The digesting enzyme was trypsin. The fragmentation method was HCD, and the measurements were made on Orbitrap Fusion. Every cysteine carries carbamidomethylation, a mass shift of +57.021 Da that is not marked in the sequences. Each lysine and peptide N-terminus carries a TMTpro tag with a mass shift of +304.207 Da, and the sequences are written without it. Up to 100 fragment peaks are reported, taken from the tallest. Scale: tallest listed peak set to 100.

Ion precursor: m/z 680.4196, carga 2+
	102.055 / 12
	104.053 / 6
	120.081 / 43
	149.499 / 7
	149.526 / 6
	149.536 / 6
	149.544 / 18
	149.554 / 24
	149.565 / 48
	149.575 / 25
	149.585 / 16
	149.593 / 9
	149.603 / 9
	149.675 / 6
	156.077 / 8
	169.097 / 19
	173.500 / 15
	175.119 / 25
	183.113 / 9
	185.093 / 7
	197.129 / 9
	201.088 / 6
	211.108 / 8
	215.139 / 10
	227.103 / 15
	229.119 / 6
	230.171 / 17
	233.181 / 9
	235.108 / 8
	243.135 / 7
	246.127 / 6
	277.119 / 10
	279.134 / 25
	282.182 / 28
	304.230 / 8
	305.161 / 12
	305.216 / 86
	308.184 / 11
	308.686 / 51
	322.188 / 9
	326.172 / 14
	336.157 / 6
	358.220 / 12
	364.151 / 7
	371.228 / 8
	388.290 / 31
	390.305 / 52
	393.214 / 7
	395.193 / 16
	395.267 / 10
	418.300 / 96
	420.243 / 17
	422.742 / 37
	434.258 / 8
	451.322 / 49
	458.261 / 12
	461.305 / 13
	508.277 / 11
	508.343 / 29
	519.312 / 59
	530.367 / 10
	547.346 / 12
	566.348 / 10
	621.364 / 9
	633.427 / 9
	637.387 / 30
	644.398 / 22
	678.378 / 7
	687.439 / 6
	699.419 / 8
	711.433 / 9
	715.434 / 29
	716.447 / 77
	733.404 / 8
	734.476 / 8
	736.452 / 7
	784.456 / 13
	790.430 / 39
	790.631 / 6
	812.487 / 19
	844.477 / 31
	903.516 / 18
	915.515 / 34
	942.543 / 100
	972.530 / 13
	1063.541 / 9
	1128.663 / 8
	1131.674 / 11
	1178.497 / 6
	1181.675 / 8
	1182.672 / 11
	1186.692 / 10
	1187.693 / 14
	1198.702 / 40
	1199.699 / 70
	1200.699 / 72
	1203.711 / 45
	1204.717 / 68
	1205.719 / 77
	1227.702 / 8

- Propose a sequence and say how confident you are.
  IPEPALIFR (95%)

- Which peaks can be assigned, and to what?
  942.543,y8
418.300,b1
305.216,intact tag
716.447,y6
390.305,a1
120.081,F immonium
282.182,int. PAL
175.119,y1
644.398,b3
812.487,b5
395.193,int. PEPA
305.161,y2-NH3
102.055,E immonium
508.277,int. PEPAL
395.267,int. PALI
322.188,y2
621.364,int. PEPALI
699.419,y6-NH3

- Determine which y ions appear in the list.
  y1, y2, y6 and y8.